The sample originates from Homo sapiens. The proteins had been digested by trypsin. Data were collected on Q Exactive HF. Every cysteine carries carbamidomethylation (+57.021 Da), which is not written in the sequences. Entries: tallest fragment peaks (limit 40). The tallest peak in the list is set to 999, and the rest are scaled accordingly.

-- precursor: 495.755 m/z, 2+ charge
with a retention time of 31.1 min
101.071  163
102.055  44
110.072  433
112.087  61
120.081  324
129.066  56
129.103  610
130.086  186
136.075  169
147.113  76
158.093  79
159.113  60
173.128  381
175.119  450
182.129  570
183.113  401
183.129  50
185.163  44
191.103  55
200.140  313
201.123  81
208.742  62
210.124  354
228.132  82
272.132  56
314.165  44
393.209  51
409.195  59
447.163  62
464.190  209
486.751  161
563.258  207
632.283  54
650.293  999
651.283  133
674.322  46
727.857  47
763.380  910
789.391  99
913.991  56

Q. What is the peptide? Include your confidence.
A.
1. QVISVCER, very strong

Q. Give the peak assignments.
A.
y1+	175.119
y3+	464.190
y4+	563.258
y5+	650.293
y6+	763.380
b2+	228.132
y1-NH3+	158.093
y3-NH3+	447.163
y5-H2O+	632.283
b2-H2O+	210.124
a1+	101.071
a2+	200.140
precursor-H2O++	486.751
int(IS-CO)	173.128
int(IS-H2O)	183.113
int(IS)	201.123
immonium E	102.055
immonium R-NH3	112.087

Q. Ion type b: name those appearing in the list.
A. b2.

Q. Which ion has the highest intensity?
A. At m/z 650.293 the ion is y5+, which denotes the last 5 residues (SVCER), charge 1+.